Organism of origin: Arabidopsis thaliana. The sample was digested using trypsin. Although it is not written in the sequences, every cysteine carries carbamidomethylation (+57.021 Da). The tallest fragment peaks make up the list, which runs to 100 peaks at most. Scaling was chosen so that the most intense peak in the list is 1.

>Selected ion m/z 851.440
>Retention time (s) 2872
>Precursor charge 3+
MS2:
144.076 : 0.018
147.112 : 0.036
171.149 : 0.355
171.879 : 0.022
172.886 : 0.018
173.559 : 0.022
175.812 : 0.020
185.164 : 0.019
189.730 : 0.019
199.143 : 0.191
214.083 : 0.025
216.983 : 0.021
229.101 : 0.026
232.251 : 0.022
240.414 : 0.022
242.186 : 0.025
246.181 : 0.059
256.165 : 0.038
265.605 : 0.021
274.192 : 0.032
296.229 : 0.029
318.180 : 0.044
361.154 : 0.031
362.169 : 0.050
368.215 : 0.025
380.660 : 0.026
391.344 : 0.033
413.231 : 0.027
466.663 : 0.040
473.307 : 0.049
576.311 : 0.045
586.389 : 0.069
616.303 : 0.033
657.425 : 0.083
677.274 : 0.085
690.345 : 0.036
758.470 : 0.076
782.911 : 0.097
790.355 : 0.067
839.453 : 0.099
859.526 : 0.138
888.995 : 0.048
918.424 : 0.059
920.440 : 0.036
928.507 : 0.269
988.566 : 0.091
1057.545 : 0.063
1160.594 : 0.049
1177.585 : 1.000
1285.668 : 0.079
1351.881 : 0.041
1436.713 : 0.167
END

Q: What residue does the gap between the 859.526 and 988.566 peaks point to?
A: The spacing comes out at 129.040. That corresponds to glutamate (E), residue mass 129.043.

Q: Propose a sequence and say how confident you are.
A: VVGCSCLVIKDFGEETTALNIVK
Chance of being right: 99%

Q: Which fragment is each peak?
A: 147.112 (y1), 246.181 (y2), 473.307 (y4), 586.389 (y5), 657.425 (y6), 758.470 (y7), 859.526 (y8), 988.566 (y9), 1436.713 (y13), 782.911 (y14++), 839.453 (y15++), 888.995 (y16++), 1177.585 (y21++), 199.143 (b2), 256.165 (b3), 616.303 (b11++), 171.149 (a2), 242.186 (int(IK)), 361.154 (int(SCL))

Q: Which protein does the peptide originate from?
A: Small ribosomal subunit protein eS12y (RPS12C, Q9SKZ3), residues 116 to 138.

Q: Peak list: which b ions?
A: b2, b3 and b11.